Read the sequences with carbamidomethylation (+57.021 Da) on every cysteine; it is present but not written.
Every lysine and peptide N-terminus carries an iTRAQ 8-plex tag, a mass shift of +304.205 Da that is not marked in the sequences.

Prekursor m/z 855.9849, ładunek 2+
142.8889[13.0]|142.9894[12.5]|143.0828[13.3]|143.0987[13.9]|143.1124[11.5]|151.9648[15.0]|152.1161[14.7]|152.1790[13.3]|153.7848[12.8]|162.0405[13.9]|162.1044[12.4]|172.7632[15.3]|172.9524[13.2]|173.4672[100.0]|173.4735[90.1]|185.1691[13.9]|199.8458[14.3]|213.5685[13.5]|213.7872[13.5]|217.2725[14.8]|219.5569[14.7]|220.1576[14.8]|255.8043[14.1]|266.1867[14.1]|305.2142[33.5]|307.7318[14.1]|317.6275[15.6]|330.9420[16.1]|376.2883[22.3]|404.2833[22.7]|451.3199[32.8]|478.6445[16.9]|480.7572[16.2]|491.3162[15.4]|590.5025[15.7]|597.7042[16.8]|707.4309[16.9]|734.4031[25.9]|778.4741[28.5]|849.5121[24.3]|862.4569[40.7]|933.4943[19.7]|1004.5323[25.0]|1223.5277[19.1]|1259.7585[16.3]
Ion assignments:
y1 +K: 451.3199
y3 +QQ: 707.4309
y4 +A: 778.4741
y5 +A: 849.5121
b1 +V: 404.2833
b2 +S: 491.3162
b4 +NE: 734.4031
b5 +Q: 862.4569
b6 +A: 933.4943
b7 +A: 1004.5323
a1: 376.2883
whole tag: 305.2142
Best match: VSNEQAAQQK
Posterior probability: 99%
Competing matches: nothing close
Modifications: only the fixed ones | Chemical formula: C58[13C]14H123N21[15N]2O24 | Monoisotopic mass: 1709.9522 Da | Error: +1.8 ppm | Backbone bonds with an ion: 7 of 9 | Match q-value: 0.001 | From protein: rRNA biogenesis protein RRP5 (RRP5, Q05022) | Organism: Saccharomyces cerevisiae | Neutral mass: 1709.955 Da | Order not shown by the fragments: N3-E4

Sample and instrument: This sample is of Saccharomyces cerevisiae origin. Cleavage enzyme: trypsin. Spectra were acquired by HCD fragmentation.